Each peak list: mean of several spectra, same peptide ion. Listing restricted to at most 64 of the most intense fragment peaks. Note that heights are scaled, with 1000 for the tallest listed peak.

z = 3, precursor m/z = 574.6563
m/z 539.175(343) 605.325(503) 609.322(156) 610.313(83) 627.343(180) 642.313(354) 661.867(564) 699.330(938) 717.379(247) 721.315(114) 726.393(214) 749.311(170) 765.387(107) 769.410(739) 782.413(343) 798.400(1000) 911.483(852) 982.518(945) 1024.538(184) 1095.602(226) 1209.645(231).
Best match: ALSQLNLAIVGHVDSGK (prob. 99%)
Molecular formula: C75H128N22O24
Calculated mass: 1720.9472 Da
Explained intensity: 83%
Backbone bonds with an ion: 9 of 16
Fragment ions:
y6	642.31
y7 +G	699.33
y8 +V	798.40
y9 +I	911.48
y10 +A	982.52
y11 +L	1095.60
y12 +N	1209.65
y12^2+	605.33
y13^2+ +L	661.87
y15^2+ +SQ	769.41
b6	627.34
y14-NH3^2+	717.38
b6-H2O	609.32
b6-NH3	610.31

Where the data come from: Organism of origin: Zea mays. Fragmentation by CID.